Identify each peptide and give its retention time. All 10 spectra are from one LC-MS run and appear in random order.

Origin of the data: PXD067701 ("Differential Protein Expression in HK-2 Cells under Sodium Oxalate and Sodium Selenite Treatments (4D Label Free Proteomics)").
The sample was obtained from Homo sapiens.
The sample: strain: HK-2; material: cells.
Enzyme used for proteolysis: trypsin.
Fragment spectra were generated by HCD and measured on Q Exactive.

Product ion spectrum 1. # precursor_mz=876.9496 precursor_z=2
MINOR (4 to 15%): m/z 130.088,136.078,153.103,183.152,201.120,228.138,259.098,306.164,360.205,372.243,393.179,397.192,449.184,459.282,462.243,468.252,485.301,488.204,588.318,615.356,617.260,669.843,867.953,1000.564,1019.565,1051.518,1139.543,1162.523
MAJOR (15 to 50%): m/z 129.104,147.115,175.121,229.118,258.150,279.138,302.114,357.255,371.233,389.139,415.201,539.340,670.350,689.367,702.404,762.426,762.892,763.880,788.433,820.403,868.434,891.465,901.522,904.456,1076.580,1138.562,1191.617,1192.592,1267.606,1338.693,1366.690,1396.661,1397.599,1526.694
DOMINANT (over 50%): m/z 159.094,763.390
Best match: IDWFDGKEFSGNPIK
How sure: 99%
Alternative assignments: none
Peak assignments: 129.104 is y(1)-H2O | 130.088 is y(1)-NH3 | 147.115 is y(1) | 159.094 is immonium W | 201.120 is a(2) | 229.118 is b(2) | 258.150 is internal-KE | 357.255 is y(3) | 397.192 is b(3)-H2O | 415.201 is b(3) | 449.184 is internal-DWF | 462.243 is internal-GKEF | 615.356 is y(6) | 669.843 is y(12)^2+ | 670.350 is y(12)^2+ isotope | 762.426 is y(7) | 762.892 is y(13)^2+ | 763.390 is y(13)^2+ isotope | 820.403 is y(14)^2+ | 867.953 is p-H2O^2+ | 868.434 is p-NH3^2+ | 891.465 is y(8) | 1019.565 is y(9) | 1076.580 is y(10) | 1191.617 is y(11) | 1338.693 is y(12) | 1396.661 is b(12)
RT (min): 72.8

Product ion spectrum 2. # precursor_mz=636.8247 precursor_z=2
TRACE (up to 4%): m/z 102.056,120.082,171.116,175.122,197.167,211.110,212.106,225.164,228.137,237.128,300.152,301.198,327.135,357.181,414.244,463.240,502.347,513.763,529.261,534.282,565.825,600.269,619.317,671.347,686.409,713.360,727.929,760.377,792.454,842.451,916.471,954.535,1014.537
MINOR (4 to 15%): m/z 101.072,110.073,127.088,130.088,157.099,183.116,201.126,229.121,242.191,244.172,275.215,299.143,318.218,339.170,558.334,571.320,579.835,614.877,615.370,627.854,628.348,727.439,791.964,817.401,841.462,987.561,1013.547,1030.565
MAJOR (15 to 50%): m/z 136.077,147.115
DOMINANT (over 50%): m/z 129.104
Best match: EVQVGPEAGMQK
How sure: 99%
Alternative assignments: none
Peak assignments: 101.072 is immonium Q | 102.056 is a(1) | 129.104 is y(1)-H2O | 130.088 is y(1)-NH3 | 147.115 is y(1) | 201.126 is a(2) | 211.110 is b(2)-H2O | 229.121 is b(2) | 339.170 is b(3)-H2O | 357.181 is b(3) | 463.240 is y(4) | 513.763 is y(10)-H2O^2+ | 534.282 is y(5) | 760.377 is y(7) | 817.401 is y(8) | 916.471 is y(9)
RT (min): 19.7

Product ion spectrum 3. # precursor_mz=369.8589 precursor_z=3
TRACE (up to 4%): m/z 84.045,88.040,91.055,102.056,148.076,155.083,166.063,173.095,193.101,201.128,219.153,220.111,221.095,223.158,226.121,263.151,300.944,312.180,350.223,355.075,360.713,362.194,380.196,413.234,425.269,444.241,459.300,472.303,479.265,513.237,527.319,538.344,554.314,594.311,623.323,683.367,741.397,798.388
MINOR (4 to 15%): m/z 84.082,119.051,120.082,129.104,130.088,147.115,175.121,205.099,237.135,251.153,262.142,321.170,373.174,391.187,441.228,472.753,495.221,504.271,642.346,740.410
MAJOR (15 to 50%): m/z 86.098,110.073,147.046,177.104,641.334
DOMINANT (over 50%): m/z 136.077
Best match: YGFVHIEDK
How sure: 99%
Alternative assignments: none
Peak assignments: 84.045 is immonium E-H2O | 84.082 is immonium K-NH3 | 86.098 is immonium L/I | 88.040 is immonium D | 102.056 is immonium E | 110.073 is immonium H | 120.082 is immonium F | 129.104 is y(1)-H2O | 130.088 is y(1)-NH3 | 136.077 is immonium Y | 147.115 is y(1) | 177.104 is internal-GF-CO | 193.101 is a(2) | 205.099 is internal-GF | 221.095 is b(2) | 223.158 is internal-HI-CO | 237.135 is internal-VH | 251.153 is internal-HI | 262.142 is y(2) | 321.170 is y(5)^2+ | 350.223 is internal-VHI | 362.194 is y(6)-NH3^2+ | 373.174 is y(3)-H2O | 380.196 is internal-HIE | 391.187 is y(3) | 441.228 is internal-GFVH | 444.241 is y(7)^2+ | 472.753 is y(8)^2+ | 479.265 is internal-VHIE | 504.271 is y(4) | 623.323 is y(5)-H2O | 641.334 is y(5) | 740.410 is y(6)
RT (min): 23.1

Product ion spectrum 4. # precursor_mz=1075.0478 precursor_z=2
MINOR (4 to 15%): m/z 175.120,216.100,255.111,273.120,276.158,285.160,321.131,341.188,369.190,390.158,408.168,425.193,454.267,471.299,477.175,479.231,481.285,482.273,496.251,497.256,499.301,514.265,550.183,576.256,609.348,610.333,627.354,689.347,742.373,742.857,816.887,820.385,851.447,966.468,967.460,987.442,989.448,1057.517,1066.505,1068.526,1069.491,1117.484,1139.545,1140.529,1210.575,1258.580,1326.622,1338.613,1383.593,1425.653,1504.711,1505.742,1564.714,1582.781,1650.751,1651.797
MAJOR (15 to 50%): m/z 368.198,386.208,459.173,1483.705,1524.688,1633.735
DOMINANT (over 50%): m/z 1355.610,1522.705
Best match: IGNTIQPSQAATFMNDAIEK
How sure: 99%
Alternative assignments: none
Peak assignments: 255.111 is internal-GNT-H2O | 273.120 is internal-GNT | 276.158 is y(2) | 285.160 is b(3) | 368.198 is b(4)-H2O | 386.208 is b(4) | 481.285 is b(5)-H2O | 609.348 is b(6)-H2O | 627.354 is b(6) | 689.347 is y(6) | 816.887 is y(15)-H2O^2+ | 820.385 is y(7) | 967.460 is y(8) | 1066.505 is p-NH3^2+ | 1139.545 is y(10) | 1210.575 is y(11) | 1338.613 is y(12) | 1425.653 is y(13) | 1504.711 is y(14)-H2O | 1522.705 is y(14) | 1633.735 is y(15)-NH3 | 1650.751 is y(15)
RT (min): 76.9

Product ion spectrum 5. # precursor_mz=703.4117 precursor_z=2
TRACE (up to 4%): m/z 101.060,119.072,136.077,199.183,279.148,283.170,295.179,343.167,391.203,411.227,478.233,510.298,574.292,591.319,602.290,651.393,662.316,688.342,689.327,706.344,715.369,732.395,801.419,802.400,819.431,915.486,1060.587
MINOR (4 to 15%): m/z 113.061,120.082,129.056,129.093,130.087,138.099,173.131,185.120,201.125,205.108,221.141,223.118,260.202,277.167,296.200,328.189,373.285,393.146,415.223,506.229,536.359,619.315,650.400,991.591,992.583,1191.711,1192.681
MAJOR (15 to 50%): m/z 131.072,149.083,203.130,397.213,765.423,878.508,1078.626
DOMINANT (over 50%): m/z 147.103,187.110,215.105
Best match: DVLSLLDNYLIK
How sure: 99%
Alternative assignments: none
Peak assignments: 130.087 is y(1)-NH3 | 136.077 is immonium Y | 173.131 is internal-LS-CO | 187.110 is a(2) | 201.125 is internal-LS | 215.105 is b(2) | 260.202 is y(2) | 328.189 is b(3) | 343.167 is internal-LDN | 373.285 is y(3) | 391.203 is internal-NYL | 393.146 is internal-DNY | 397.213 is b(4)-H2O | 415.223 is b(4) | 506.229 is internal-LDNY | 510.298 is b(5)-H2O | 650.400 is y(5) | 765.423 is y(6) | 878.508 is y(7) | 991.591 is y(8) | 1078.626 is y(9) | 1191.711 is y(10)
RT (min): 143.1

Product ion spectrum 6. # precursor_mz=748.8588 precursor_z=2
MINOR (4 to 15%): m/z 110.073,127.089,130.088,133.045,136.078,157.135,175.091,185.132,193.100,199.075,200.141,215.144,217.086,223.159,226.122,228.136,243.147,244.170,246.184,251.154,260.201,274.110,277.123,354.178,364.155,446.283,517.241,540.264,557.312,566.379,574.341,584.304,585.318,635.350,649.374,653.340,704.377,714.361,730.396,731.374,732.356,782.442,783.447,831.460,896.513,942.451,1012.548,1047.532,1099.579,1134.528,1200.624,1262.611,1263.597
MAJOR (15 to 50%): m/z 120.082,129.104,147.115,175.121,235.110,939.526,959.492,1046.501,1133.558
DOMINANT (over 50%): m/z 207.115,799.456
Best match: SFESSC[+57.0215]PQQWIK
How sure: 99%
Alternative assignments: none
Peak assignments: 120.082 is immonium F | 129.104 is y(1)-H2O | 130.088 is y(1)-NH3 | 133.045 is immonium C(cam) | 147.115 is y(1) | 199.075 is internal-ES-H2O | 207.115 is a(2) | 217.086 is internal-ES | 226.122 is internal-PQ | 235.110 is b(2) | 260.201 is y(2) | 277.123 is internal-FE | 364.155 is b(3) | 446.283 is y(3) | 540.264 is internal-PQQW | 557.312 is y(4)-NH3 | 574.341 is y(4) | 799.456 is y(6) | 942.451 is y(7)-NH3 | 959.492 is y(7) | 1133.558 is y(9) | 1262.611 is y(10)
RT (min): 40.6

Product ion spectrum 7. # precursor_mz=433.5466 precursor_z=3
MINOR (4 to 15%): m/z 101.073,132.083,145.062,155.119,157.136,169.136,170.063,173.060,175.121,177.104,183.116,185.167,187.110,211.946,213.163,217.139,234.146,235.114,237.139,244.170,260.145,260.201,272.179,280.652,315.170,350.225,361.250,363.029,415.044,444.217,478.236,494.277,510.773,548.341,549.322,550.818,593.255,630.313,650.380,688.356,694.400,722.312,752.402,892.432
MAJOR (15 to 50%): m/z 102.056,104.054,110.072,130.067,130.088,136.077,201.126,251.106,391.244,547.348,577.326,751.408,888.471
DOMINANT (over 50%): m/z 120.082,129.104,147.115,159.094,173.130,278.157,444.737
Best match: DYKADEWLMK
How sure: 99%
Alternative assignments: none
Peak assignments: 102.056 is immonium E | 104.054 is immonium M | 129.104 is y(1)-H2O | 130.088 is y(1)-NH3 | 136.077 is immonium Y | 147.115 is y(1) | 159.094 is immonium W | 251.106 is a(2) | 260.145 is y(2)-H2O | 278.157 is y(2) | 280.652 is y(4)-NH3^2+ | 315.170 is internal-KAD | 391.244 is y(3) | 444.217 is internal-KADE | 478.236 is b(4) | 510.773 is y(8)^2+ | 577.326 is y(4) | 688.356 is y(5)-H2O | 722.312 is b(6) | 892.432 is y(7)
RT (min): 37.2

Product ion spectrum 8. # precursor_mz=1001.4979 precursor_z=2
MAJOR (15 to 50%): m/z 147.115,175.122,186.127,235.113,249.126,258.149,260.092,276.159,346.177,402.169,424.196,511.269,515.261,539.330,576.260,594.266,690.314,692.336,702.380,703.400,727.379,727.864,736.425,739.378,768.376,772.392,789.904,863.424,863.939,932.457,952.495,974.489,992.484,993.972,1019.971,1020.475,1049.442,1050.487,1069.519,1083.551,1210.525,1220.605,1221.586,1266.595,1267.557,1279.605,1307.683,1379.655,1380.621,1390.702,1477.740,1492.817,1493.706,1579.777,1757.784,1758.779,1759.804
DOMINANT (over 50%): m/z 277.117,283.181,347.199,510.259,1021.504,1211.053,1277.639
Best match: EFFTSIGHMTDLIYAEK
How sure: 99%
Alternative assignments: none
Peak assignments: 147.115 is y(1) | 249.126 is a(2) | 258.149 is y(2)-H2O | 276.159 is y(2) | 277.117 is b(2) | 347.199 is y(3) | 424.196 is b(3) | 510.259 is y(4) | 576.260 is b(10)^2+ | 594.266 is b(5)-H2O | 690.314 is b(12)^2+ | 736.425 is y(6) | 739.378 is y(13)^2+ | 789.904 is y(14)^2+ | 863.424 is y(15)^2+ | 952.495 is y(8) | 992.484 is p-H2O^2+ | 1050.487 is b(9) | 1083.551 is y(9) | 1220.605 is y(10) | 1277.639 is y(11) | 1379.655 is b(12) | 1390.702 is y(12) | 1477.740 is y(13)
RT (min): 110.2

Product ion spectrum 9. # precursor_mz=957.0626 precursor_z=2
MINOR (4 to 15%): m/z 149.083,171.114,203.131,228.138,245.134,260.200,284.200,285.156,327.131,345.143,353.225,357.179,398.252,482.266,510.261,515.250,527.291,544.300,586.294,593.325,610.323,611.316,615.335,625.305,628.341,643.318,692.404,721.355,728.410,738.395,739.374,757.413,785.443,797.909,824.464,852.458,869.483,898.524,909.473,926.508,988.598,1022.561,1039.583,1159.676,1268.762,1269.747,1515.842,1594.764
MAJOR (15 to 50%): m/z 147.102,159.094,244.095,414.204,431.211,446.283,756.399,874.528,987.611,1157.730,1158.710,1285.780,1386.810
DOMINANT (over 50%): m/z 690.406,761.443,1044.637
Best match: IGLNETQLGIIAPFWLK
How sure: 99%
Alternative assignments: none
Peak assignments: 159.094 is immonium W | 171.114 is b(2) | 228.138 is internal-LN | 244.095 is internal-NE | 245.134 is internal-PF | 260.200 is y(2) | 284.200 is b(3) | 345.143 is internal-NET | 357.179 is internal-LNE | 398.252 is b(4) | 414.204 is internal-GLNE | 431.211 is internal-PFW | 446.283 is y(3) | 510.261 is b(5)-NH3 | 527.291 is b(5) | 544.300 is internal-PFWL | 610.323 is b(6)-H2O | 611.316 is b(6)-NH3 | 628.341 is b(6) | 690.406 is y(5) | 738.395 is b(7)-H2O | 739.374 is b(7)-NH3 | 756.399 is b(7) | 761.443 is y(6) | 852.458 is b(8)-NH3 | 869.483 is b(8) | 874.528 is y(7) | 909.473 is b(9)-NH3 | 926.508 is b(9) | 987.611 is y(8) | 1022.561 is b(10)-NH3 | 1039.583 is b(10) | 1044.637 is y(9) | 1157.730 is y(10) | 1268.762 is y(11)-NH3 | 1285.780 is y(11) | 1386.810 is y(12)
RT (min): 142.3

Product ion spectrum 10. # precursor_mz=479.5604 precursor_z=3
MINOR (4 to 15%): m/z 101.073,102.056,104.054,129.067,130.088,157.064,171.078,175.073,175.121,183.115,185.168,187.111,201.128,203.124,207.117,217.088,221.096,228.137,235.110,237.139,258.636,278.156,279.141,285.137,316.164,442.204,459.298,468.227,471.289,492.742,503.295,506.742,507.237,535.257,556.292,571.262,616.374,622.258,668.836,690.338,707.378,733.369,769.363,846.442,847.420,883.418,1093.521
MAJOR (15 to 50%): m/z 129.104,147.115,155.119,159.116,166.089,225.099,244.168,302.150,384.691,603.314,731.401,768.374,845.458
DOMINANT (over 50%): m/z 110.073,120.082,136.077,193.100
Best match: GYFSVDPDSHQGK
How sure: 99%
Alternative assignments: none
Peak assignments: 101.073 is immonium Q | 110.073 is immonium H | 120.082 is immonium F | 129.104 is y(1)-H2O | 130.088 is y(1)-NH3 | 136.077 is immonium Y | 147.115 is y(1) | 187.111 is y(2)-NH3 | 193.100 is a(2) | 207.117 is internal-FS-CO | 221.096 is b(2) | 225.099 is internal-SH | 235.110 is internal-FS | 384.691 is y(7)^2+ | 442.204 is y(8)^2+ | 535.257 is y(10)^2+ | 556.292 is y(5) | 768.374 is y(7)
RT (min): 20.9